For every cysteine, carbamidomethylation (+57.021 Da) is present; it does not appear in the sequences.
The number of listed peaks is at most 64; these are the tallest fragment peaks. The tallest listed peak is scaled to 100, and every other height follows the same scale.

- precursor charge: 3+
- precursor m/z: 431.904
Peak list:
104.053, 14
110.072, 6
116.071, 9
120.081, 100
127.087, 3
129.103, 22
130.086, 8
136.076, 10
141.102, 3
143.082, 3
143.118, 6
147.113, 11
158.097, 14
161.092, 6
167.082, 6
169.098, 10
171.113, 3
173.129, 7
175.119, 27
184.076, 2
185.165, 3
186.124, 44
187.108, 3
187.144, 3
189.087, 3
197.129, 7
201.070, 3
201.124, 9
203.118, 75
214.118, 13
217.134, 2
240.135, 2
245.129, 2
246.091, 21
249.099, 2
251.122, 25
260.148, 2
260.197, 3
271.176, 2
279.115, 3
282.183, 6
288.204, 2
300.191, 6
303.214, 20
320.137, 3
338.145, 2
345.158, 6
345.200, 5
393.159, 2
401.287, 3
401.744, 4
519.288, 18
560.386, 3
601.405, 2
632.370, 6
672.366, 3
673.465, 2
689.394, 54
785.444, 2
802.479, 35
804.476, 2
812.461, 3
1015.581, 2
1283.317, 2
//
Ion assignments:
- 175.119: y1 +R
- 303.214: y2 +K
- 519.288: y4 +SE
- 260.148: y4++
- 632.370: y5 +L
- 689.394: y6 +G
- 345.200: y6++
- 802.479: y7 +L
- 401.744: y7++
- 1015.581: y9 +NV
- 279.115: b2 +FM
- 393.159: b3 +N
- 672.366: y6-NH3
- 785.444: y7-NH3
- 251.122: a2
- 143.118: int LG-CO
- 171.113: int LG
- 173.129: int LS-CO
- 186.124: int NV-CO
- 201.124: int LS
- 214.118: int NV
- 246.091: int MN
- 345.158: int MNV
- 104.053: Imm-M
- 120.081: Imm-F
Suggested sequence: FMNVLGLSEKR, near certain, 99%
PTMs: none
Elemental formula: C57H96N16O16S
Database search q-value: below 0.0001
Species: Neurospora crassa
Precursor neutral mass: 1292.690 Da
Order not fixed by the main ion series: F1-M2, S8-E9

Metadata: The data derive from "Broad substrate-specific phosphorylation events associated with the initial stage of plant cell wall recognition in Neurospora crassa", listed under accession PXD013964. The sample was obtained from Neurospora crassa. Recorded for this sample: strain: FGSC 2489; genotype: wild type; medium: Vogel's salts, pre-grown on 2% sucrose; treatment: D-galacturonic acid + L-rhamnose; dose: 1 mM each; time: 2 minute. Peptides were generated by digestion with trypsin. Measured on Q Exactive.